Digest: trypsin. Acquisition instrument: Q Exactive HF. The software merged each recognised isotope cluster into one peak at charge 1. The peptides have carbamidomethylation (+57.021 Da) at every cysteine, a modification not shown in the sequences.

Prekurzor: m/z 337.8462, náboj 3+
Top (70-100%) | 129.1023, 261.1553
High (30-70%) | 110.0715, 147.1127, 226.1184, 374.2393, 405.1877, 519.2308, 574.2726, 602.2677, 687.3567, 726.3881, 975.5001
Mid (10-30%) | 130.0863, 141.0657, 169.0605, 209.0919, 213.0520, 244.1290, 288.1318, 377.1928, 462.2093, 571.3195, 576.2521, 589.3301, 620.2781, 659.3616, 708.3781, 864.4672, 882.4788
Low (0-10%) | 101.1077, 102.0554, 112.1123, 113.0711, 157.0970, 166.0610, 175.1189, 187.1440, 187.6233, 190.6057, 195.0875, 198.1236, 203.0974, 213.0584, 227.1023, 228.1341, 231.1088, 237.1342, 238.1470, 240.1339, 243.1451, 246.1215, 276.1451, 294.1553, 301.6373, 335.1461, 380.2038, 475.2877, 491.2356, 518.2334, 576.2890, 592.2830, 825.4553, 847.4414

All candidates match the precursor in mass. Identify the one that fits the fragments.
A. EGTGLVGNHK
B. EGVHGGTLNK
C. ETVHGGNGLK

B (EGVHGGTLNK).

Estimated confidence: 99%
Matched peaks: y1 (147.1127); y2 (261.1553); y3 (374.2393); y3++ (187.6233); y4 (475.2877); y4++ (238.1470); y6 (589.3301); y7 (726.3881); y8 (825.4553); y9 (882.4788); y1-H2O (129.1023); y1-NH3 (130.0863); y2-H2O (243.1451); y2-NH3 (244.1290); y6-H2O (571.3195); y7-H2O (708.3781); y9-H2O (864.4672); b2-H2O (169.0605); b4-H2O (405.1877); b4-H2O++ (203.0974); b5-H2O (462.2093); b6-H2O (519.2308); b7-H2O (620.2781); a1 (102.0554); int. GV (157.0970); int. HG (195.0875); int. LN (228.1341); int. VH (237.1342); int. GVH (294.1553); K immonium (101.1077); H immonium (110.0715)